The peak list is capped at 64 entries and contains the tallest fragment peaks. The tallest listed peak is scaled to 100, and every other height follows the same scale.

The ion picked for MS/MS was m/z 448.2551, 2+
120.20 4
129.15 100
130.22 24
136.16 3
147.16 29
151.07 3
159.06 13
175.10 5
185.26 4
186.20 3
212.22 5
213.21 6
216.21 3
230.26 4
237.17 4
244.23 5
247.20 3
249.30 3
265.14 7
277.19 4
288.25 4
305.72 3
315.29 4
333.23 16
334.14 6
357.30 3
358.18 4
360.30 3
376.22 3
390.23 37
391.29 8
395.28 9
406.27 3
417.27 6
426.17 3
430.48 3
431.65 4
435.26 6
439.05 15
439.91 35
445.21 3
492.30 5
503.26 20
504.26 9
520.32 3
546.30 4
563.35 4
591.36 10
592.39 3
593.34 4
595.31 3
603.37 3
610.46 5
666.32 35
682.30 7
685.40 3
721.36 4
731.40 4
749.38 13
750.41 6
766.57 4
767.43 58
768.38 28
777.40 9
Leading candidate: KTYIGWK
Posterior probability: 60%
Matched peaks:
mz,ion
546.30,b5-NH3
731.40,b6-H2O

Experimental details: Sample conditions: run type: standard. Precursor fragmentation: HCD. The peptides are synthetic standards.